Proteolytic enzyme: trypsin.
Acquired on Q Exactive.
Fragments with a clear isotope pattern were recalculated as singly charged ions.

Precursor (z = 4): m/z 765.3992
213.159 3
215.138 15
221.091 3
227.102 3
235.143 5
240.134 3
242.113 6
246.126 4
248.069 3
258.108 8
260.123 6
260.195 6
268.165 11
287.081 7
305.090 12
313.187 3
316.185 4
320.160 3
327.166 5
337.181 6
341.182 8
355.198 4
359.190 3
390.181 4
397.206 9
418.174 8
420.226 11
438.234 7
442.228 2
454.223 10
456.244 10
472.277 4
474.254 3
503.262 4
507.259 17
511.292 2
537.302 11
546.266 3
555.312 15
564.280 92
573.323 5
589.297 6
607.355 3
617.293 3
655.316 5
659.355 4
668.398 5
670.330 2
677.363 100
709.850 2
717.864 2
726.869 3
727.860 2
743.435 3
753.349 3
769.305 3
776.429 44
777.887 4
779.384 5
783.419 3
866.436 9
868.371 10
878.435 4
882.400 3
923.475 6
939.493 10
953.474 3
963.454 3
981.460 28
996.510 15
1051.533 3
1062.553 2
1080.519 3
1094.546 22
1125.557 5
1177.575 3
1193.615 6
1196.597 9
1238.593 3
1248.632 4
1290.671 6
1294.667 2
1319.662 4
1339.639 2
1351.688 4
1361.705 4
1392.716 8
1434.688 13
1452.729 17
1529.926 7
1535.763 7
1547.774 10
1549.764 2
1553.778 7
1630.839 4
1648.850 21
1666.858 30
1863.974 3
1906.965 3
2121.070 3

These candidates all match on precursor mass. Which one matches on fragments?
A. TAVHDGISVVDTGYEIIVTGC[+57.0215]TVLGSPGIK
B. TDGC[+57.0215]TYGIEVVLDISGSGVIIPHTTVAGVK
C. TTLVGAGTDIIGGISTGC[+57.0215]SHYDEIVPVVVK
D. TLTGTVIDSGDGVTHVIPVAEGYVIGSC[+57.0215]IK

TLTGTVIDSGDGVTHVIPVAEGYVIGSC[+57.0215]IK, option D. b and y ions with a match: 3 for A, 0 for B, 2 for C and 18 for D.

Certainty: almost certain
Fragment assignments: 260.195 -> y2+; 420.226 -> y3+; 507.259 -> y4+; 564.280 -> y5+; 677.363 -> y6+; 776.429 -> y7+; 939.493 -> y8+; 996.510 -> y9+; 1125.557 -> y10+; 1196.597 -> y11+; 1392.716 -> y13+; 215.138 -> b2+; 316.185 -> b3+; 474.254 -> b5+; 573.323 -> b6+; 727.860 -> b15++; 1553.778 -> b16+; 1666.858 -> b17+; 546.266 -> y5-H2O+; 659.355 -> y6-H2O+; 355.198 -> b4-H2O+; 456.244 -> b5-H2O+; 555.312 -> b6-H2O+; 668.398 -> b7-H2O+; 783.419 -> b8-H2O+; 1535.763 -> b16-H2O+; 1648.850 -> b17-H2O+; 1051.533 -> b22-H2O++; 213.159 -> internal VI; 221.091 -> internal GY; 242.113 -> internal TGT-H2O; 248.069 -> internal SC[+57.0215]; 258.108 -> internal AEG; 260.123 -> internal TGT; 268.165 -> internal PVA; 287.081 -> internal GSC[+57.0215]-H2O; 305.090 -> internal GSC[+57.0215]; 320.160 -> internal GYV; 359.190 -> internal TGTV; 397.206 -> internal PVAE; 418.174 -> internal IGSC[+57.0215]; 617.293 -> internal PVAEGY